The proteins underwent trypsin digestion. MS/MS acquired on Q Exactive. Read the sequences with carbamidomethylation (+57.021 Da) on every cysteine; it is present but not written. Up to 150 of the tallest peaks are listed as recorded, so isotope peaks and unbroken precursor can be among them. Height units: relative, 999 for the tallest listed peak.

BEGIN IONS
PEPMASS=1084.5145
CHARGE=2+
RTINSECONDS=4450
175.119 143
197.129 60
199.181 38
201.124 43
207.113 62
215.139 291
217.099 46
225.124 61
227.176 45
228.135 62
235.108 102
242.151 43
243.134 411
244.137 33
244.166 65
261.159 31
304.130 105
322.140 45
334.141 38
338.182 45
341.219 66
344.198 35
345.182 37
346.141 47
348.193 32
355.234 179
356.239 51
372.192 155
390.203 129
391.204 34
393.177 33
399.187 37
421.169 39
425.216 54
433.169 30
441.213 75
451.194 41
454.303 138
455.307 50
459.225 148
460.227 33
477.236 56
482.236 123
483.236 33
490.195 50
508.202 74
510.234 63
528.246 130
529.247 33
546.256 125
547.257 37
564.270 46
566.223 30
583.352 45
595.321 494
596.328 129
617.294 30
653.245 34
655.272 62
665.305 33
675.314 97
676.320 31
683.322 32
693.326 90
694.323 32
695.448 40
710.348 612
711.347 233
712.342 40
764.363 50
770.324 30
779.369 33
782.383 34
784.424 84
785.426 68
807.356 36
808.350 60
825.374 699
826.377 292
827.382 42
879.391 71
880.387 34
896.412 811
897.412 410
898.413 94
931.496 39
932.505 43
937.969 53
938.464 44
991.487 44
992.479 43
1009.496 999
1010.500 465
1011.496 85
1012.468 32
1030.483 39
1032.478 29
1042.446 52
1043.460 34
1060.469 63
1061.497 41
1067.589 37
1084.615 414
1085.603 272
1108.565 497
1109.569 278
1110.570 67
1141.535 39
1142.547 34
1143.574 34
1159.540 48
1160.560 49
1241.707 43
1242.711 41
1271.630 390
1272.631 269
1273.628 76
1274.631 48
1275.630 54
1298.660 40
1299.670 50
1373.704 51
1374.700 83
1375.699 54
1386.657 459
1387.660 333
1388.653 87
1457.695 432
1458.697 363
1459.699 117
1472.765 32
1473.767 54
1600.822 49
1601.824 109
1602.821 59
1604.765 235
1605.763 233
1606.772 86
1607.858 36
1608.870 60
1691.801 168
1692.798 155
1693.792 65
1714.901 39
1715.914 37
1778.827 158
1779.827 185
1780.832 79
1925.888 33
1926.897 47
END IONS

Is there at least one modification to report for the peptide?
Yes. Modification(s): deamidation on N13.

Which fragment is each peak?
* 175.119 = y1
* 338.182 = y2
* 425.216 = y3
* 482.236 = y4
* 595.321 = y5
* 710.348 = y6
* 825.374 = y7
* 896.412 = y8
* 1009.496 = y9
* 1108.565 = y10
* 1271.630 = y11
* 1386.657 = y12
* 1457.695 = y13
* 1604.765 = y14
* 1691.801 = y15
* 1778.827 = y16
* 1925.888 = y17
* 243.134 = b2
* 390.203 = b3
* 477.236 = b4
* 564.270 = b5
* 1060.469 = b9
* 1159.540 = b10
* 808.350 = y7-NH3
* 991.487 = y9-H2O
* 992.479 = y9-NH3
* 225.124 = b2-H2O
* 372.192 = b3-H2O
* 459.225 = b4-H2O
* 546.256 = b5-H2O
* 693.326 = b6-H2O
* 764.363 = b7-H2O
* 879.391 = b8-H2O
* 1042.446 = b9-H2O
* 215.139 = a2
* 1032.478 = a9
* 207.113 = FS-CO internal
* 217.099 = FS-H2O internal
* 235.108 = FS internal
* 261.159 = LF internal
* 304.130 = FSS-H2O internal
* 322.140 = FSS internal
* 334.141 = FAD internal
* 348.193 = LFS internal
* 393.177 = SSFA internal
* 421.169 = SFAD internal
* 244.137 = b2 M+1
* 391.204 = b3 M+1
* 460.227 = b4-H2O M+1
* 483.236 = y4 M+1
* 547.257 = b5-H2O M+1
* 596.328 = y5 M+1
* 694.323 = b6-H2O M+1
* 711.347 = y6 M+1
* 712.342 = y6 M+2
* 826.377 = y7 M+1
* 827.382 = y7 M+2
* 880.387 = b8-H2O M+1
* 897.412 = y8 M+1
* 898.413 = y8 M+2
* 1010.500 = y9 M+1
* 1011.496 = y9 M+2
* 1043.460 = b9-H2O M+1
* 1109.569 = y10 M+1
* 1110.570 = y10 M+2
* 1160.560 = b10 M+1
* 1272.631 = y11 M+1
* 1273.628 = y11 M+2
* 1274.631 = y11 M+3
* 1387.660 = y12 M+1
* 1388.653 = y12 M+2
* 1458.697 = y13 M+1
* 1459.699 = y13 M+2
* 1605.763 = y14 M+1
* 1606.772 = y14 M+2
* 1692.798 = y15 M+1
* 1693.792 = y15 M+2
* 1779.827 = y16 M+1
* 1780.832 = y16 M+2
* 1926.897 = y17 M+1

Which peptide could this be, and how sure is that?
ELFSSFADYVLAN(+0.98)DLGSYR, confident, 99%

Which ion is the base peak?
Identity of m/z 1009.496: y9 - the last 9 residues (LANDLGSYR), charge 1+.

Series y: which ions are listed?
y1, y2, y3, y4, y5, y6, y7, y8, y9, y10, y11, y12, y13, y14, y15, y16 and y17.

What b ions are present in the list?
b2, b3, b4, b5, b9 and b10.